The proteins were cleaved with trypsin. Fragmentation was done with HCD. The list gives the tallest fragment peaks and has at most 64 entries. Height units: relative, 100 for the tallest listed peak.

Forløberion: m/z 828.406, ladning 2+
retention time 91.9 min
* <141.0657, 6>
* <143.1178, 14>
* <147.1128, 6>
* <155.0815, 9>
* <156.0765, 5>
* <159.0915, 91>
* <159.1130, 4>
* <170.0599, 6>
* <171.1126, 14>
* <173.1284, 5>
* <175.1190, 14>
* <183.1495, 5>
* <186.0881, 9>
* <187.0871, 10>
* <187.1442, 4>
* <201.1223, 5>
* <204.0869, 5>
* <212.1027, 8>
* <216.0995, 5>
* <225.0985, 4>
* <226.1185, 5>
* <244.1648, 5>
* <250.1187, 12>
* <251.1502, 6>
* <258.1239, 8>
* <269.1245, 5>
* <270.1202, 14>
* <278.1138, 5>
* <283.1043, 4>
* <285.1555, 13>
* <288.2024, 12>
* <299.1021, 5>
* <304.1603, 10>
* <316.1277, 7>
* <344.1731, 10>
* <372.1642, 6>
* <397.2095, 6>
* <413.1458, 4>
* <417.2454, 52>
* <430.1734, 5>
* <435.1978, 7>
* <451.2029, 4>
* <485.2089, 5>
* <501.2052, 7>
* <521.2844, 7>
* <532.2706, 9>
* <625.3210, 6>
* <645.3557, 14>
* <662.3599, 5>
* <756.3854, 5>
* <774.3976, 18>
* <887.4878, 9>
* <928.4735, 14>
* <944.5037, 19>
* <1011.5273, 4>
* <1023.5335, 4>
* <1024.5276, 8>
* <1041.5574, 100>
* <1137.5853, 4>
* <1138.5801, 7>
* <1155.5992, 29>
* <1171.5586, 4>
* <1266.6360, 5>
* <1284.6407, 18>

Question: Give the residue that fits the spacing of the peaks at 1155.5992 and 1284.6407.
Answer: The gap equals 129.0415 and corresponds to glutamate (E), which has a residue mass of 129.0426.

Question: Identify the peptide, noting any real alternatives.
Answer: GGAWENPGLELDERL
ID confidence: 99%

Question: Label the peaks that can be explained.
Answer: 288.20 y2+ | 417.25 y3+ | 532.27 y4+ | 645.36 y5+ | 774.40 y6+ | 887.49 y7+ | 944.50 y8+ | 1041.56 y9+ | 521.28 y9++ | 1155.60 y10+ | 1284.64 y11+ | 186.09 b3+ | 372.16 b4+ | 501.21 b5+ | 756.39 y6-H2O+ | 1024.53 y9-NH3+ | 1137.59 y10-H2O+ | 1138.58 y10-NH3+ | 1266.64 y11-H2O+ | 344.17 a4+ | 143.12 internal GL-CO | 155.08 internal PG | 171.11 internal GL | 212.10 internal NP | 258.12 internal AW | 269.12 internal NPG | 316.13 internal WE | 397.21 internal PGLE | 430.17 internal WEN | 625.32 internal PGLELD | 159.09 imm W

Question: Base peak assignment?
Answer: You are looking at y9+ at m/z 1041.5574, which corresponds to the last 9 residues (PGLELDERL), charge 1+.

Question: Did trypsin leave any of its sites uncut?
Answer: The missed-cleavage count is 1, with no cut after R14.

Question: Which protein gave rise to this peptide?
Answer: Unc-5 family C-terminal like (UNC5CL, F7CXW0), residues 535 to 549.